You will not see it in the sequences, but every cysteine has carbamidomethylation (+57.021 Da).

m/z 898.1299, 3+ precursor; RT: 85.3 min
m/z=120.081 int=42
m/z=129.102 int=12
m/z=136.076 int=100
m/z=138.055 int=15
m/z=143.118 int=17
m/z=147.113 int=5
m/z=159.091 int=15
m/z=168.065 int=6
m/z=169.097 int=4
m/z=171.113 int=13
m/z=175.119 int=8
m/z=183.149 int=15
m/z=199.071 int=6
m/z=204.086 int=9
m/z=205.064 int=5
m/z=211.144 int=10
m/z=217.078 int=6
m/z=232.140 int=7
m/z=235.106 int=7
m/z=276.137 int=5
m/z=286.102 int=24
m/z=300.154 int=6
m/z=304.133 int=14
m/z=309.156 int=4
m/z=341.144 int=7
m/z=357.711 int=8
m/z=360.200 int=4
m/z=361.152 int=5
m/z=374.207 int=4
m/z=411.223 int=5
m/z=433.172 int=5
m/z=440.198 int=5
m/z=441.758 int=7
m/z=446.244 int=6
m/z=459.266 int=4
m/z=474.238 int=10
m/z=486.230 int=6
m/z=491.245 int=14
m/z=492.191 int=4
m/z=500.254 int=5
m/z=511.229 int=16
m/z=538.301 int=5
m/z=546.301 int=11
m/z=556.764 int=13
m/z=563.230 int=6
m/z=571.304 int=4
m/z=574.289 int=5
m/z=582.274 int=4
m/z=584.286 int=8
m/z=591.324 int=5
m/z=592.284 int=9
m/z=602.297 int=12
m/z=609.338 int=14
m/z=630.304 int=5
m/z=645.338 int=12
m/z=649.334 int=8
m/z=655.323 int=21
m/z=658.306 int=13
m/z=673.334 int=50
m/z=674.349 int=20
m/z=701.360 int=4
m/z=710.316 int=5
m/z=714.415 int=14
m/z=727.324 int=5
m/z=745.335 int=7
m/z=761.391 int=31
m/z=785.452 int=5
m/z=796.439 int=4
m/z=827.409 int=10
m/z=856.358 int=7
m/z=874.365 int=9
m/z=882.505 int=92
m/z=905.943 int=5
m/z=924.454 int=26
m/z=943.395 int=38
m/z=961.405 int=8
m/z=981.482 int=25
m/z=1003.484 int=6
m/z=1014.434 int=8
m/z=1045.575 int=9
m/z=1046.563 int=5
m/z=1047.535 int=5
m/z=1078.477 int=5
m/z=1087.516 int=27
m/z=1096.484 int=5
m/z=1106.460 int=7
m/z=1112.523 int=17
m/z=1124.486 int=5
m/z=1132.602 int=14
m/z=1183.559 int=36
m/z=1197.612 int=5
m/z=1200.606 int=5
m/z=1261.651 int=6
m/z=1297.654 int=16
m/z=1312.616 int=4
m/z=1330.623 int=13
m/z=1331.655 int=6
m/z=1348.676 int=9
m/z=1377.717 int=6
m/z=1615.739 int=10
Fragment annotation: 175.119: y1 +R | 232.140: y2 +G | 360.200: y3 +Q | 459.266: y4 +V | 546.301: y5 +S | 674.349: y6 +Q | 761.391: y7 +S | 924.454: y8 +Y | 1087.516: y9 +Y | 1200.606: y10 +I | 1297.654: y11 +P | 649.334: y11++ | 905.943: y16++ | 1047.535: y19++ +ALV | 1261.651: y22++ +EWI | 171.113: b2 +GL | 300.154: b3 +E | 486.230: b4 +W | 882.505: b8 | 1183.559: y10-NH3 | 592.284: y10-NH3++ | 1377.717: b13-H2O | 143.118: a2 | 183.149: internal PI-CO | 211.144: internal PI | 374.207: internal PIY | 500.254: internal EWIA | 136.076: imm. Y | 159.091: imm. W
Match: GLEWIALVHTSSTPIYYSQSVQGR (confident, 99%)
Modifications: none
Chemical formula: C122H186N32O37
Error: +0.8 ppm
Matched intensity: 42%
Backbone bonds with an ion: 16 of 23
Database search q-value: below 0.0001
Source protein: Immunoglobulin heavy variable 6-1 (A0A8P4KCY6)
Protein's organism: Dicentrarchus labrax
Stretches of unproven order: G1-L2, A6-V8, H9-T13

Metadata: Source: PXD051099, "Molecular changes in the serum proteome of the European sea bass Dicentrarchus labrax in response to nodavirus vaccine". The material is from Dicentrarchus labrax. Sample conditions: material: blood serum. Proteolytic enzyme: trypsin. Spectra from Orbitrap Exploris 480.